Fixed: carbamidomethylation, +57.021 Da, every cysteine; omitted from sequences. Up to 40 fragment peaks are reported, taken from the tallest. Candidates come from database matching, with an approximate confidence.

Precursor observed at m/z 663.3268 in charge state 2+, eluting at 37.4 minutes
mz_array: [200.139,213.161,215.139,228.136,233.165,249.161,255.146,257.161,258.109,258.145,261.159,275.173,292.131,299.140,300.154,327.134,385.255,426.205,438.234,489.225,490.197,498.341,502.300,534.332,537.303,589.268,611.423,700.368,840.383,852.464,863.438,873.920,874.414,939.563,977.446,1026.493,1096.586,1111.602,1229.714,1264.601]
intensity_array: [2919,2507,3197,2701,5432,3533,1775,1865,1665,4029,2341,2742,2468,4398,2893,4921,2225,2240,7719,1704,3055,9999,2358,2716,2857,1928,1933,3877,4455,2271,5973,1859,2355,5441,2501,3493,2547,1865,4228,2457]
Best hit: GEIYYYVYQK - 99%
Modifications: none; Formula: C65H88N12O18; Theoretical neutral mass: 1324.6340 Da; Error: +3.8 ppm; Taxon: Galleria mellonella; Precursor neutral mass: 1324.639 Da
Interpreted peaks:
y2-H2O	257.16
y2-NH3	258.15
y2	275.17
b3	300.15
internal YYV	426.21
y3	438.23
internal YYY	490.20
y4	537.30
internal YYYV	589.27
y5	700.37
y6	863.44
y7	1026.49

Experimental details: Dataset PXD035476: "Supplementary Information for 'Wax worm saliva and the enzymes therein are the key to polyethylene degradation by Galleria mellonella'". Sampled organism(s): Galleria mellonella. The study asks whether wax worm (Galleria mellonella larva) saliva and its enzymes oxidize and depolymerize polyethylene. Saliva proteins were profiled by shotgun proteomics, and fractions from size exclusion and ion exchange chromatography were analysed to narrow down candidate oxidases. The sample: material: saliva; time: larva; medium: beeswax. Cleavage enzyme: trypsin. MS used: Q Exactive HF.